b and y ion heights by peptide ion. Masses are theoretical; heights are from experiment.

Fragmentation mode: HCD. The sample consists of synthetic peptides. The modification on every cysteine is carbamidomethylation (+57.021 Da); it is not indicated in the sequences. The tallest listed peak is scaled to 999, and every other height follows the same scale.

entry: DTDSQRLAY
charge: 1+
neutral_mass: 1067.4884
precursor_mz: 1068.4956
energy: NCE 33
peakList:
  217.082: 40  # b2
  332.109: 60  # b3
  419.141: 50  # b4
  522.303: 50  # y4
  547.199: 50  # b5
  650.362: 50  # y5
  703.301: 230  # b6
  737.394: 999  # y6
  816.385: 70  # b7
  852.421: 50  # y7
  887.422: 110  # b8
  953.469: 779  # y8

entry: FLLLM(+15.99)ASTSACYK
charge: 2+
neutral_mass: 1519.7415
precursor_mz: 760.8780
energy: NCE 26
peakList:
  147.113: 100  # y1
  261.160: 999  # b2
  310.176: 110  # y2
  374.244: 709  # b3
  470.207: 130  # y3
  487.328: 130  # b4
  517.718: 190  # y9 2+
  541.244: 110  # y4
  574.260: 210  # y10 2+
  628.276: 180  # y5
  630.802: 290  # y11 2+
  634.363: 90  # b5
  705.400: 120  # b6
  816.356: 529  # y7
  887.393: 899  # y8
  1034.428: 879  # y9
  1147.512: 559  # y10
  1260.596: 260  # y11

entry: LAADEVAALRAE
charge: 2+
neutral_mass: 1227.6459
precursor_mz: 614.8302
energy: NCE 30
peakList:
  148.060: 20  # y1
  185.128: 599  # b2
  219.098: 40  # y2
  256.166: 120  # b3
  371.193: 150  # b4
  375.199: 150  # y3
  487.251: 10  # y9 2+
  488.283: 180  # y4
  500.235: 100  # b5
  505.785: 30  # b10 2+
  558.288: 30  # y11 2+
  559.320: 370  # y5
  599.304: 80  # b6
  630.357: 999  # y6
  670.341: 50  # b7
  729.425: 380  # y7
  741.378: 30  # b8
  858.468: 270  # y8
  973.495: 280  # y9
  1010.563: 30  # b10
  1044.532: 430  # y10
  1115.569: 130  # y11

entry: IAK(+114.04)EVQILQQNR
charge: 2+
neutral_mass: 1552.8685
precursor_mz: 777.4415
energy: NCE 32
peakList:
  175.119: 100  # y1
  185.128: 30  # b2
  289.162: 110  # y2
  417.220: 220  # y3
  427.266: 430  # b3
  545.279: 480  # y4
  556.309: 160  # b4
  655.377: 110  # b5
  658.363: 729  # y5
  685.381: 230  # y10 2+
  720.900: 110  # y11 2+
  771.447: 539  # y6
  783.436: 120  # b6
  896.520: 100  # b7
  899.506: 989  # y7
  998.574: 969  # y8
  1009.604: 40  # b8
  1127.617: 999  # y9
  1369.755: 90  # y10
  1440.792: 40  # y11

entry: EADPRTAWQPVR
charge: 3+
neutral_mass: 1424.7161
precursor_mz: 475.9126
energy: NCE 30
peakList:
  175.119: 180  # y1
  186.124: 90  # y3 2+
  201.087: 20  # b2
  274.187: 40  # y2
  343.193: 10  # y5 2+
  371.240: 999  # y3
  499.299: 180  # y4
  507.286: 20  # y8 2+
  555.812: 939  # y9 2+
  613.325: 50  # y10 2+
  648.844: 20  # y11 2+
  685.378: 80  # y5
  741.353: 40  # b7
  756.415: 10  # y6
  857.463: 10  # y7
  927.432: 20  # b8

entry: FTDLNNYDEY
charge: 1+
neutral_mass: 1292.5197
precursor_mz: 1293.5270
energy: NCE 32
peakList:
  182.081: 40  # y1
  249.123: 170  # b2
  311.124: 40  # y2
  364.150: 999  # b3
  477.234: 230  # b4
  589.214: 50  # y4
  591.277: 210  # b5
  705.320: 200  # b6
  868.384: 150  # b7

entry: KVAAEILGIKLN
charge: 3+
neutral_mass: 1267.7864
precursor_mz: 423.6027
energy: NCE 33
peakList:
  133.061: 105  # y1
  228.171: 18  # b2
  246.145: 88  # y2
  299.208: 245  # b3
  329.218: 105  # y6 2+
  370.245: 158  # b4
  374.240: 579  # y3
  487.324: 175  # y4
  499.287: 894  # b5
  544.345: 999  # y5
  612.372: 912  # b6
  657.429: 193  # y6

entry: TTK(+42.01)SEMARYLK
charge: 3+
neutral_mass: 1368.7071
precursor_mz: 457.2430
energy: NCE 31
peakList:
  147.113: 380  # y1
  203.103: 220  # b2
  260.197: 90  # y2
  391.223: 140  # y6 2+
  423.260: 40  # y3
  455.744: 110  # y7 2+
  474.234: 20  # b8 2+
  499.260: 819  # y8 2+
  579.361: 70  # y4
  584.313: 999  # y9 2+
  634.837: 330  # y10 2+
  650.398: 240  # y5
  781.439: 360  # y6
  910.482: 280  # y7
  997.514: 659  # y8